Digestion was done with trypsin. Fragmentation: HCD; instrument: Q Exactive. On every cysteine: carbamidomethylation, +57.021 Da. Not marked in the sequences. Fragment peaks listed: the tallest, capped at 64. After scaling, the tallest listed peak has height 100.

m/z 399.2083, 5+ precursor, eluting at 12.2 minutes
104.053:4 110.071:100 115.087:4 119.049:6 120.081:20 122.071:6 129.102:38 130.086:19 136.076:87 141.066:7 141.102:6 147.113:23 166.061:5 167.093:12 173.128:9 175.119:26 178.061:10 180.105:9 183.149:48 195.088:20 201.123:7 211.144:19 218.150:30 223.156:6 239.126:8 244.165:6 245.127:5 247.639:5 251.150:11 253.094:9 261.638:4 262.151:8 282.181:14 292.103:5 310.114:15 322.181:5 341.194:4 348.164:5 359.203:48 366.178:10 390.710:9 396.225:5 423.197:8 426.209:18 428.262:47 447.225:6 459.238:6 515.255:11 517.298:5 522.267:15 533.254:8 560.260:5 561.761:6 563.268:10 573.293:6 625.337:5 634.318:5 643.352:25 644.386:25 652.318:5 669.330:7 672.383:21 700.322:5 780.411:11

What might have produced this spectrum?
PIANGSLGHDIHHPRGDAK - firm

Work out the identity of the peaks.
imm. H (110.071) | y(1)-H2O (129.102) | y(1)-NH3 (130.086) | y(1) (147.113) | y(3)²⁺ (167.093) | a(2) (183.149) | y(2)-NH3 (201.123) | b(2) (211.144) | y(2) (218.150) | b(3) (282.181) | GHD internal (310.114) | y(6)²⁺ (322.181) | HDI internal (366.178) | y(7)²⁺ (390.710) | b(4) (396.225) | LGHD internal (423.197) | PRGD internal (426.209) | y(12)³⁺ (447.225) | y(8)²⁺ (459.238) | b(6)-H2O (522.267) | y(10)²⁺ (573.293) | y(6)-H2O (625.337) | y(6) (643.352) | y(7) (780.411)

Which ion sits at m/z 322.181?
Ion y(6)²⁺ is the peak at m/z 322.181: the last 6 residues (PRGDAK), charge 2+.